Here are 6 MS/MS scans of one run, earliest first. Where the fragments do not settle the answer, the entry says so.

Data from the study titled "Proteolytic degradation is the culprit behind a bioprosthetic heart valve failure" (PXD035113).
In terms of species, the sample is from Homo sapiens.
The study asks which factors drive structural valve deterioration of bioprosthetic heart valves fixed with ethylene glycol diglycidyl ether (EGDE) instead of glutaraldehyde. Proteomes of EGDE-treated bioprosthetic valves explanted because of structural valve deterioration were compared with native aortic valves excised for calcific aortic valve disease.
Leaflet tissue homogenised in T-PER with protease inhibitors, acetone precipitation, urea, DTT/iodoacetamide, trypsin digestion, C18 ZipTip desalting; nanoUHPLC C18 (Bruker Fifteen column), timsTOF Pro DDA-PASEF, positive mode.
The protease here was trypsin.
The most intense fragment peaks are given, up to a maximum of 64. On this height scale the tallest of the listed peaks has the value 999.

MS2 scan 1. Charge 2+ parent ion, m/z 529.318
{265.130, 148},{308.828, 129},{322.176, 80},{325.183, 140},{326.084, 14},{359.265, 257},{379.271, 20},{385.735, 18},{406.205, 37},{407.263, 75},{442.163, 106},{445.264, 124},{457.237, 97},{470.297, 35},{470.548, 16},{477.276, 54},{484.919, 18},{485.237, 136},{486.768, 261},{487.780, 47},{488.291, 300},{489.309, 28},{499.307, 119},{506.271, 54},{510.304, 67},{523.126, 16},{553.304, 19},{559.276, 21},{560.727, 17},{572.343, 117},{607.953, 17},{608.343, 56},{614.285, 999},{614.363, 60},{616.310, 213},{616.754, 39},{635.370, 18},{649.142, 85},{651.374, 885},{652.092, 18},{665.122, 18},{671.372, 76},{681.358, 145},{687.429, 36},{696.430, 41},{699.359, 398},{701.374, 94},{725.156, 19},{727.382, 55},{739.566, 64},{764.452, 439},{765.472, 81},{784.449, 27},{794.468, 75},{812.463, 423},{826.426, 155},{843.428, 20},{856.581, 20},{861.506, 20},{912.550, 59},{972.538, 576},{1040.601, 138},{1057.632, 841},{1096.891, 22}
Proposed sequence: LT(-18.01)PLYELVK
Probability correct: 0.90
Other contenders: none close
Fragment matches:
{265.130, 148} <?>,{308.828, 129} <?>,{322.176, 80} <?>,{325.183, 140} <?>,{326.084, 14} <?>,{359.265, 257} <y3>,{379.271, 20} <a4>,{385.735, 18} <?>,{406.205, 37} <?>,{407.263, 75} <b4>,{442.163, 106} <?>,{445.264, 124} <?>,{457.237, 97} <?>,{470.297, 35} <y4-H2O>,{470.548, 16} <?>,{477.276, 54} <?>,{484.919, 18} <?>,{485.237, 136} <?>,{486.768, 261} <?>,{487.780, 47} <?>,{488.291, 300} <?>,{489.309, 28} <?>,{499.307, 119} <?>,{506.271, 54} <?>,{510.304, 67} <?>,{523.126, 16} <?>,{553.304, 19} <?>,{559.276, 21} <?>,{560.727, 17} <?>,{572.343, 117} <?>,{607.953, 17} <?>,{608.343, 56} <?>,{614.285, 999} <?>,{614.363, 60} <?>,{616.310, 213} <?>,{616.754, 39} <?>,{635.370, 18} <?>,{649.142, 85} <?>,{651.374, 885} <y5>,{652.092, 18} <?>,{665.122, 18} <?>,{671.372, 76} <a6>,{681.358, 145} <b6-H2O>,{687.429, 36} <?>,{696.430, 41} <?>,{699.359, 398} <b6>,{701.374, 94} <?>,{725.156, 19} <?>,{727.382, 55} <?>,{739.566, 64} <?>,{764.452, 439} <y6>,{765.472, 81} <?>,{784.449, 27} <?>,{794.468, 75} <?>,{812.463, 423} <b7>,{826.426, 155} <?>,{843.428, 20} <?>,{856.581, 20} <?>,{861.506, 20} <y7>,{912.550, 59} <?>,{972.538, 576} <?>,{1040.601, 138} <?>,{1057.632, 841} <parent>,{1096.891, 22} <?>

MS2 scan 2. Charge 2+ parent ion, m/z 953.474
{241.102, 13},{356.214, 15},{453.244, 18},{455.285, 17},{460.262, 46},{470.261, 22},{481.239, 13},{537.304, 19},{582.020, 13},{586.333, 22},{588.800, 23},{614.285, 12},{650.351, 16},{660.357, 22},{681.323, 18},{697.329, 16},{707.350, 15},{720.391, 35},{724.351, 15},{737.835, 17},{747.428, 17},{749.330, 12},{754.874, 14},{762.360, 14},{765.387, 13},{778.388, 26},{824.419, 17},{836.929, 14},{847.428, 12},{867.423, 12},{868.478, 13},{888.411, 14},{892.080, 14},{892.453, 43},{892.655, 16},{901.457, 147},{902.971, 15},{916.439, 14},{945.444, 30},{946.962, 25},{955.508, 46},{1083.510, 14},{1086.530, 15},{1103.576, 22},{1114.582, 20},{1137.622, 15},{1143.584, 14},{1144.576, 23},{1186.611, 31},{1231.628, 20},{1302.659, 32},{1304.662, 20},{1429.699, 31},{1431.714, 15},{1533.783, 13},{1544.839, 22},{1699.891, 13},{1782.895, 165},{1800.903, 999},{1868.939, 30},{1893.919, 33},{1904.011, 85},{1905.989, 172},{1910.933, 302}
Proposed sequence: EQLQDMGLVD(+57.02)LFSPEK
Probability correct: 0.35
Other contenders: none close
Fragment matches:
{241.102, 13} <?>,{356.214, 15} <?>,{453.244, 18} <?>,{455.285, 17} <?>,{460.262, 46} <?>,{470.261, 22} <?>,{481.239, 13} <b4-H2O>,{537.304, 19} <?>,{582.020, 13} <?>,{586.333, 22} <?>,{588.800, 23} <?>,{614.285, 12} <b5>,{650.351, 16} <?>,{660.357, 22} <?>,{681.323, 18} <?>,{697.329, 16} <?>,{707.350, 15} <?>,{720.391, 35} <y6>,{724.351, 15} <?>,{737.835, 17} <?>,{747.428, 17} <?>,{749.330, 12} <?>,{754.874, 14} <?>,{762.360, 14} <?>,{765.387, 13} <?>,{778.388, 26} <?>,{824.419, 17} <?>,{836.929, 14} <?>,{847.428, 12} <?>,{867.423, 12} <?>,{868.478, 13} <?>,{888.411, 14} <?>,{892.080, 14} <?>,{892.453, 43} <y7>,{892.655, 16} <?>,{901.457, 147} <?>,{902.971, 15} <?>,{916.439, 14} <?>,{945.444, 30} <?>,{946.962, 25} <?>,{955.508, 46} <?>,{1083.510, 14} <?>,{1086.530, 15} <?>,{1103.576, 22} <?>,{1114.582, 20} <?>,{1137.622, 15} <?>,{1143.584, 14} <y10-H2O>,{1144.576, 23} <y10-NH3>,{1186.611, 31} <?>,{1231.628, 20} <?>,{1302.659, 32} <?>,{1304.662, 20} <?>,{1429.699, 31} <?>,{1431.714, 15} <?>,{1533.783, 13} <?>,{1544.839, 22} <?>,{1699.891, 13} <?>,{1782.895, 165} <?>,{1800.903, 999} <?>,{1868.939, 30} <?>,{1893.919, 33} <?>,{1904.011, 85} <?>,{1905.989, 172} <?>,{1910.933, 302} <?>

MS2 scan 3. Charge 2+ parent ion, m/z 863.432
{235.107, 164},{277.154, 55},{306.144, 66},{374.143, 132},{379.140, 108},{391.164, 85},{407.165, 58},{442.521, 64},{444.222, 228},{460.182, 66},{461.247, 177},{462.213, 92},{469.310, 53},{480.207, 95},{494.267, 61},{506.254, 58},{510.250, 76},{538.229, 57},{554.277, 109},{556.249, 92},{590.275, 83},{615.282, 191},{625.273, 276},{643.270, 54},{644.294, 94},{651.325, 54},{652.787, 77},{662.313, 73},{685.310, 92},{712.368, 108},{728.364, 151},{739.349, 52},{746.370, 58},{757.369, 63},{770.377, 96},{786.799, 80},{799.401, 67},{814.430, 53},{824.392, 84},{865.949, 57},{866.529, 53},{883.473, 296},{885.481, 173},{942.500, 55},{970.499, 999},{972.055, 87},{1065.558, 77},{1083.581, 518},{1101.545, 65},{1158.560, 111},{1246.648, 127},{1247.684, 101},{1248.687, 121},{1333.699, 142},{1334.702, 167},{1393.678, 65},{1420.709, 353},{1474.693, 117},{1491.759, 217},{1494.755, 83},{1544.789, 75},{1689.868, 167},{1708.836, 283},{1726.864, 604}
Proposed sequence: YAASSYLSLTPE(-18.01)QWK
Probability correct: 0.75
Other contenders: YAASSYLSLT(-18.01)PEQWK - 0.15
The fragments leave the site open.
Fragment matches for the first candidate:
{235.107, 164} <b2>,{277.154, 55} <int YL>,{306.144, 66} <b3>,{374.143, 132} <?>,{379.140, 108} <?>,{391.164, 85} <?>,{407.165, 58} <?>,{442.521, 64} <?>,{444.222, 228} <y3-NH3>,{460.182, 66} <?>,{461.247, 177} <y3>,{462.213, 92} <?>,{469.310, 53} <?>,{480.207, 95} <b5>,{494.267, 61} <?>,{506.254, 58} <?>,{510.250, 76} <?>,{538.229, 57} <?>,{554.277, 109} <y4-H2O>,{556.249, 92} <?>,{590.275, 83} <?>,{615.282, 191} <?>,{625.273, 276} <b6-H2O>,{643.270, 54} <b6>,{644.294, 94} <?>,{651.325, 54} <y5-H2O>,{652.787, 77} <?>,{662.313, 73} <?>,{685.310, 92} <?>,{712.368, 108} <?>,{728.364, 151} <?>,{739.349, 52} <?>,{746.370, 58} <y13++>,{757.369, 63} <?>,{770.377, 96} <y6>,{786.799, 80} <?>,{799.401, 67} <?>,{814.430, 53} <?>,{824.392, 84} <?>,{865.949, 57} <?>,{866.529, 53} <?>,{883.473, 296} <y7>,{885.481, 173} <?>,{942.500, 55} <?>,{970.499, 999} <y8>,{972.055, 87} <?>,{1065.558, 77} <y9-H2O>,{1083.581, 518} <y9>,{1101.545, 65} <?>,{1158.560, 111} <?>,{1246.648, 127} <y10>,{1247.684, 101} <?>,{1248.687, 121} <?>,{1333.699, 142} <y11>,{1334.702, 167} <y11 M+1>,{1393.678, 65} <b13>,{1420.709, 353} <y12>,{1474.693, 117} <y13-NH3>,{1491.759, 217} <y13>,{1494.755, 83} <?>,{1544.789, 75} <y14-H2O>,{1689.868, 167} <?>,{1708.836, 283} <?>,{1726.864, 604} <?>

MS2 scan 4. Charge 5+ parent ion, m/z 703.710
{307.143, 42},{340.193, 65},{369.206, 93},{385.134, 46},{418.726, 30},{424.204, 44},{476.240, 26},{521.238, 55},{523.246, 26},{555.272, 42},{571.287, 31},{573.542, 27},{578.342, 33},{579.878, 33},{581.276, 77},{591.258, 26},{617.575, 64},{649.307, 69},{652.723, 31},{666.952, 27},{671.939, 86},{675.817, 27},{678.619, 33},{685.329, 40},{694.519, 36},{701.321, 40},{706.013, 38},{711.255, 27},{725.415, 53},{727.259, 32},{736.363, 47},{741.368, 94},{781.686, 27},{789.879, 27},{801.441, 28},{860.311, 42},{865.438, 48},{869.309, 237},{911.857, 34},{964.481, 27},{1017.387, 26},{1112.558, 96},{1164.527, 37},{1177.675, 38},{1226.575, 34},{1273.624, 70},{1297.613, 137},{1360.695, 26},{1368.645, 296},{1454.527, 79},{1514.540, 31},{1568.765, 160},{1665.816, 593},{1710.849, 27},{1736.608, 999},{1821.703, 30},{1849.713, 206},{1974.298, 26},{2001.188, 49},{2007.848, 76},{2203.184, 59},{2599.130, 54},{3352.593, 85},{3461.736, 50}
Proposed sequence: SHC(+57.02)IAEVENDEMPADLPSLAADFVESKDVC(+57.02)K and a calcium ion in place of two protons (+37.947 Da), position not fixed by the fragments
Probability correct: 0.40
Other contenders: none close
Fragment matches:
{307.143, 42} <y2>,{340.193, 65} <?>,{369.206, 93} <?>,{385.134, 46} <b3>,{418.726, 30} <?>,{424.204, 44} <y7-H2O++>,{476.240, 26} <?>,{521.238, 55} <y4>,{523.246, 26} <?>,{555.272, 42} <?>,{571.287, 31} <?>,{573.542, 27} <?>,{578.342, 33} <?>,{579.878, 33} <?>,{581.276, 77} <?>,{591.258, 26} <?>,{617.575, 64} <?>,{649.307, 69} <y11++>,{652.723, 31} <b11-H2O++>,{666.952, 27} <?>,{671.939, 86} <?>,{675.817, 27} <y12-H2O++>,{678.619, 33} <?>,{685.329, 40} <?>,{694.519, 36} <?>,{701.321, 40} <?>,{706.013, 38} <?>,{711.255, 27} <?>,{725.415, 53} <?>,{727.259, 32} <b12++>,{736.363, 47} <y6>,{741.368, 94} <y13++>,{781.686, 27} <?>,{789.879, 27} <?>,{801.441, 28} <?>,{860.311, 42} <b15-NH3++>,{865.438, 48} <?>,{869.309, 237} <?>,{911.857, 34} <?>,{964.481, 27} <y8>,{1017.387, 26} <b18++>,{1112.558, 96} <?>,{1164.527, 37} <?>,{1177.675, 38} <?>,{1226.575, 34} <y10>,{1273.624, 70} <?>,{1297.613, 137} <y11>,{1360.695, 26} <?>,{1368.645, 296} <y12>,{1454.527, 79} <?>,{1514.540, 31} <?>,{1568.765, 160} <y14>,{1665.816, 593} <y15>,{1710.849, 27} <?>,{1736.608, 999} <b15>,{1821.703, 30} <a16>,{1849.713, 206} <b16>,{1974.298, 26} <?>,{2001.188, 49} <?>,{2007.848, 76} <?>,{2203.184, 59} <?>,{2599.130, 54} <?>,{3352.593, 85} <?>,{3461.736, 50} <?>

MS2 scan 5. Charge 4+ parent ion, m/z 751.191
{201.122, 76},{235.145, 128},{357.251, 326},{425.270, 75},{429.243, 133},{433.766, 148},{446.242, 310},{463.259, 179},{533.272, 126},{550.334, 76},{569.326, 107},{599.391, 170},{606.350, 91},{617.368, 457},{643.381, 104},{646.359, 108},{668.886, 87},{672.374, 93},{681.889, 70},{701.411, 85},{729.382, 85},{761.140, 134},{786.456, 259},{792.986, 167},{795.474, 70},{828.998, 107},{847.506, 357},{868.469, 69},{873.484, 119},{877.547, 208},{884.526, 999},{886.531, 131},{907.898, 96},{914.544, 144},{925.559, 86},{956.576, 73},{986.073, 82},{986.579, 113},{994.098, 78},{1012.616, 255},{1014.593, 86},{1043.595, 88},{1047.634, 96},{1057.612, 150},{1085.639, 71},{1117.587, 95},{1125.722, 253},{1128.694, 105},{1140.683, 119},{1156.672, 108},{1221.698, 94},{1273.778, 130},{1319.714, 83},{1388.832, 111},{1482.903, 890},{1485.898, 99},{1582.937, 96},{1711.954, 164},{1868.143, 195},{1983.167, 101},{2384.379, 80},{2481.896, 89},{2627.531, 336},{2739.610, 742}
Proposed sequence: YVLSPYK(+57.02)LNLVATPLFLKPGIPYPIK
Probability correct: 0.30
Other contenders: (+57.02)-YVLSPYKLNLVATPLFLKPGIPYPIK - 0.10
The fragments leave the site open.
Fragment matches for the first candidate:
{201.122, 76} <int LS>,{235.145, 128} <a2>,{357.251, 326} <y3>,{425.270, 75} <?>,{429.243, 133} <?>,{433.766, 148} <?>,{446.242, 310} <b7-NH3++>,{463.259, 179} <b4>,{533.272, 126} <int SPYK(+57.02)>,{550.334, 76} <?>,{569.326, 107} <?>,{599.391, 170} <int PLFLK>,{606.350, 91} <?>,{617.368, 457} <y5>,{643.381, 104} <?>,{646.359, 108} <?>,{668.886, 87} <?>,{672.374, 93} <?>,{681.889, 70} <?>,{701.411, 85} <?>,{729.382, 85} <?>,{761.140, 134} <?>,{786.456, 259} <int PYK(+57.02)LNL>,{792.986, 167} <?>,{795.474, 70} <?>,{828.998, 107} <?>,{847.506, 357} <?>,{868.469, 69} <?>,{873.484, 119} <?>,{877.547, 208} <y16++>,{884.526, 999} <y8>,{886.531, 131} <?>,{907.898, 96} <?>,{914.544, 144} <?>,{925.559, 86} <y17-NH3++>,{956.576, 73} <?>,{986.073, 82} <?>,{986.579, 113} <b17-H2O++>,{994.098, 78} <?>,{1012.616, 255} <y9>,{1014.593, 86} <?>,{1043.595, 88} <?>,{1047.634, 96} <y19++>,{1057.612, 150} <?>,{1085.639, 71} <?>,{1117.587, 95} <b9-H2O>,{1125.722, 253} <y10>,{1128.694, 105} <?>,{1140.683, 119} <?>,{1156.672, 108} <?>,{1221.698, 94} <?>,{1273.778, 130} <?>,{1319.714, 83} <?>,{1388.832, 111} <?>,{1482.903, 890} <y13>,{1485.898, 99} <?>,{1582.937, 96} <?>,{1711.954, 164} <b15-H2O>,{1868.143, 195} <?>,{1983.167, 101} <?>,{2384.379, 80} <?>,{2481.896, 89} <?>,{2627.531, 336} <b23-H2O>,{2739.610, 742} <y24>

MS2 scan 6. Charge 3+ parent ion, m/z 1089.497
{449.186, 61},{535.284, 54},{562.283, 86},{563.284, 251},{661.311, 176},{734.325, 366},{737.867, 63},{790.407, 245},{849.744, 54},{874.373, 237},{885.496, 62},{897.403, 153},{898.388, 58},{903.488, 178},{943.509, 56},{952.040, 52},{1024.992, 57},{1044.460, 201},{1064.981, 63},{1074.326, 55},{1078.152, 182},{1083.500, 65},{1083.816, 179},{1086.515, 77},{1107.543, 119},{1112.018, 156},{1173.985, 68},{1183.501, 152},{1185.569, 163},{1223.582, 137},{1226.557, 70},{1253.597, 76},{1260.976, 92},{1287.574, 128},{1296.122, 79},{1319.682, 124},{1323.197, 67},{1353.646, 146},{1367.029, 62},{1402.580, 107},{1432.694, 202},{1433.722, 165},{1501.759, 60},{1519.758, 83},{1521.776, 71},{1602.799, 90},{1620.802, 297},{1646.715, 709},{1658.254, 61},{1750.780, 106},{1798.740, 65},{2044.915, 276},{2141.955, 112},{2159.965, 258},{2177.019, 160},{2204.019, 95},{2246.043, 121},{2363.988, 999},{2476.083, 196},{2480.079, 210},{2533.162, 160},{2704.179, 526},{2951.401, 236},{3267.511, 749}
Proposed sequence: TAGYGINILGM(+15.99)DPLSTPFDNEFYN(+0.98)GLC(+57.02)NR
Probability correct: 0.98
Other contenders: none close
Fragment matches:
{449.186, 61} <y3>,{535.284, 54} <?>,{562.283, 86} <y4>,{563.284, 251} <b6>,{661.311, 176} <?>,{734.325, 366} <y6>,{737.867, 63} <?>,{790.407, 245} <b8>,{849.744, 54} <?>,{874.373, 237} <y14++>,{885.496, 62} <b9-H2O>,{897.403, 153} <y7>,{898.388, 58} <?>,{903.488, 178} <b9>,{943.509, 56} <?>,{952.040, 52} <?>,{1024.992, 57} <?>,{1044.460, 201} <y8>,{1064.981, 63} <?>,{1074.326, 55} <?>,{1078.152, 182} <?>,{1083.500, 65} <parent-H2O+++>,{1083.816, 179} <parent-NH3+++>,{1086.515, 77} <?>,{1107.543, 119} <b11>,{1112.018, 156} <?>,{1173.985, 68} <y20-NH3++>,{1183.501, 152} <?>,{1185.569, 163} <?>,{1223.582, 137} <?>,{1226.557, 70} <?>,{1253.597, 76} <?>,{1260.976, 92} <?>,{1287.574, 128} <?>,{1296.122, 79} <?>,{1319.682, 124} <?>,{1323.197, 67} <?>,{1353.646, 146} <?>,{1367.029, 62} <?>,{1402.580, 107} <y11>,{1432.694, 202} <b14>,{1433.722, 165} <?>,{1501.759, 60} <b15-H2O>,{1519.758, 83} <b15>,{1521.776, 71} <?>,{1602.799, 90} <b16-H2O>,{1620.802, 297} <b16>,{1646.715, 709} <y13>,{1658.254, 61} <?>,{1750.780, 106} <?>,{1798.740, 65} <?>,{2044.915, 276} <y17>,{2141.955, 112} <y18-H2O>,{2159.965, 258} <y18>,{2177.019, 160} <?>,{2204.019, 95} <?>,{2246.043, 121} <?>,{2363.988, 999} <y20>,{2476.083, 196} <?>,{2480.079, 210} <?>,{2533.162, 160} <b23>,{2704.179, 526} <y23>,{2951.401, 236} <?>,{3267.511, 749} <?>